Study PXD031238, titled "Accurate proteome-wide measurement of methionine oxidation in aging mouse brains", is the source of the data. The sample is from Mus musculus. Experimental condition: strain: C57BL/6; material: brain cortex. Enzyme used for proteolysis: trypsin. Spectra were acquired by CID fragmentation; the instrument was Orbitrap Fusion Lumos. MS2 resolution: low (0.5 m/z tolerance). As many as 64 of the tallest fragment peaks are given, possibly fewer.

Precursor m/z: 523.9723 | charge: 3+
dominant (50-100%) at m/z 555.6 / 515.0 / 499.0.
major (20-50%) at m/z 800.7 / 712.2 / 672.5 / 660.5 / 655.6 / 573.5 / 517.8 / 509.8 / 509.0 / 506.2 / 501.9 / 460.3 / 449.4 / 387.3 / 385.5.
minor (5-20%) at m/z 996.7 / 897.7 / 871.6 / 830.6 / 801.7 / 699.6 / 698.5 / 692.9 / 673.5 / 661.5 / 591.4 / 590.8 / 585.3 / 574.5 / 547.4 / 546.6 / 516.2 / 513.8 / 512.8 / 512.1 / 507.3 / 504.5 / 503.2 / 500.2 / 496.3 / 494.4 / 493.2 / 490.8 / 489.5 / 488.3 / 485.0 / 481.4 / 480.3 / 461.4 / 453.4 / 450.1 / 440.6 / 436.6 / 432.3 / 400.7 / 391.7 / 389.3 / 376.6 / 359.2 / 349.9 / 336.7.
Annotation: 389.3 = y3, 460.3 = y4, 573.5 = y5, 672.5 = y6, 800.7 = y7, 871.6 = y8, 436.6 = y8^2+, 493.2 = y9^2+, 692.9 = y13^2+, 585.3 = b6, 698.5 = b7, 349.9 = b7^2+, 385.5 = b8^2+, 897.7 = b9, 449.4 = b9^2+, 996.7 = b10, 499.0 = b10^2+, 555.6 = b11^2+, 655.6 = b13^2+, 712.2 = b14^2+, 453.4 = b5-H2O, 546.6 = b11-H2O^2+, 517.8 = parent-H2O^3+, 461.4 = y4 M+1, 574.5 = y5 M+1, 673.5 = y6 M+1, 699.6 = b7 M+1, 801.7 = y7 M+1
Possible identities:
1. LASQANIAQVLAELK selected as M+1	very likely
2. MTPLQKAQVVDLVK	long shot
Modified residues: none
Chemical formula: C69H121N19O22
Theoretical neutral mass: 1567.8934 Da
Matched intensity: 50%
Precursor neutral mass: 1568.895 Da (M+1 peak)